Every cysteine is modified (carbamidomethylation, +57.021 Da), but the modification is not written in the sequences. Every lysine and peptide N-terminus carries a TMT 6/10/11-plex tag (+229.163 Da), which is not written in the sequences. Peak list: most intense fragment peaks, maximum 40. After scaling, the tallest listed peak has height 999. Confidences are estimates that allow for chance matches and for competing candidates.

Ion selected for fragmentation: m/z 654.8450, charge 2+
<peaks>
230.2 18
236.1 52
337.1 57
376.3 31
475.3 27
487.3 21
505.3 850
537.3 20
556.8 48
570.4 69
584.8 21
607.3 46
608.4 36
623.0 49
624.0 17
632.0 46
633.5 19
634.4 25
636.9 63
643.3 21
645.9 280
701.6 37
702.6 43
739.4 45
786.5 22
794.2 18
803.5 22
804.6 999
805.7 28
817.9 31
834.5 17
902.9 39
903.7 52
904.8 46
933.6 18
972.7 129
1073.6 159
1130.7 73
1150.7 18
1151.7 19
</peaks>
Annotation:
- 804.6: b5
- 505.3: y5
- 645.9: precursor-H2O++
- 1073.6: b8
- 972.7: b7
- 1130.7: b9
- 570.4: b3
- 337.1: y3
- 236.1: y2
- 739.4: y7
- 805.7: b5 M+1
- 634.4: y6-H2O
- 786.5: b5-H2O
- 487.3: y5-H2O
Plausible peptides:
  LNISFPATGC, 0.99
Elemental formula: C55[13C]4H94N13[15N]O17S
Theoretical neutral mass: 1307.6747 Da
Explained intensity: 77%
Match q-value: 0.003
Protein match: Small ribosomal subunit protein eS6 (RPS6, P62753)
Measured neutral mass: 1307.675 Da
Peptide ends: one end was not made by the enzyme

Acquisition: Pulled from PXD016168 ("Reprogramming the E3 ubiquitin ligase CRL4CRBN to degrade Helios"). Organism of origin: Homo sapiens. The sample: run type: fraction series; strain: Jurkat; material: cells; health: T-cell acute lymphoblastic leukemia cell line; time: 4 hours; tmt channels: vehicle (DMSO) x3, ALV1 1 µM, ALV2 1 µM; fraction: 10. Protease for the digest: trypsin. Acquisition details: instrument Orbitrap Fusion Lumos, fragmentation CID. MS2 resolution: low (0.5 m/z tolerance).